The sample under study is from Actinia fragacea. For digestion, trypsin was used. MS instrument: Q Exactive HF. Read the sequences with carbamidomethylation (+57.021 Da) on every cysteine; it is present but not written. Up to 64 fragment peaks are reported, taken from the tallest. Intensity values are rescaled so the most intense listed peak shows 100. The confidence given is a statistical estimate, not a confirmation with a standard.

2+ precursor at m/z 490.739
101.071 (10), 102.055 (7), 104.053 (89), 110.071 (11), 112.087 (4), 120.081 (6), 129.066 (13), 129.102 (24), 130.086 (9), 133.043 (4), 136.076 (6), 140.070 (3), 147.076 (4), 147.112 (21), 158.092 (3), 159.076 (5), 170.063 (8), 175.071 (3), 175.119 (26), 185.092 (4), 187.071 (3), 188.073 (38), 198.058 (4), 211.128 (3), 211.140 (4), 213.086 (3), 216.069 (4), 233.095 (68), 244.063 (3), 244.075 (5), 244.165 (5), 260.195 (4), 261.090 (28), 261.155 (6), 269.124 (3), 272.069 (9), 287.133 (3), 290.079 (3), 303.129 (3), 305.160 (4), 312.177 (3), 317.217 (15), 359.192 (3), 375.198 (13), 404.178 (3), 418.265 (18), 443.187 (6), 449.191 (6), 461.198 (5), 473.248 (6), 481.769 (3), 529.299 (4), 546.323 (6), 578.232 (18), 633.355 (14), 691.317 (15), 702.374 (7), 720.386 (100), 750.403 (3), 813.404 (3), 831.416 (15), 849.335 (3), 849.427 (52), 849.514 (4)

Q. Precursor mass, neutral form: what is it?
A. 979.463 Da. Working: subtract the proton mass 1.00728 from the m/z, then multiply by 2.

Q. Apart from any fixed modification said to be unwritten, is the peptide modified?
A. No.

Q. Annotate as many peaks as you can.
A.
y1 +K: 147.112
y2 +I: 260.195
y3 +G: 317.217
y4 +T: 418.265
y5 +Q: 546.323
y6 +S: 633.355
y7 +S: 720.386
y8 +E: 849.427
b2 +ME: 261.090
y1-18: 129.102
y1-17: 130.086
y5-17: 529.299
y7-18: 702.374
y8-18: 831.416
a2: 233.095
internal SS-28: 147.076
internal TG: 159.076
internal SS: 175.071
internal QTG-18: 269.124
internal QTG: 287.133
internal SSQ: 303.129
internal SSQT: 404.178
imm. Q: 101.071
imm. E: 102.055
imm. M: 104.053

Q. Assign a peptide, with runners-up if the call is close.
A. MESSQTGIK (confident, 99%)

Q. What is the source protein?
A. Ankyrin-3-like (LOC116290152, A0A6P8H994, Actinia tenebrosa), residues 969 to 977 (shared; other genes: 1).

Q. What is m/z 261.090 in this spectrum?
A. The peak at m/z 261.090 is the ion b2, which here means the first 2 residues (ME), charge 1+.

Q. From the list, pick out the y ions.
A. y1, y2, y3, y4, y5, y6, y7 and y8.

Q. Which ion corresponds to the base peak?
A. Ion: y7. m/z: 720.386. Corresponds to the last 7 residues (SSQTGIK), charge 1+.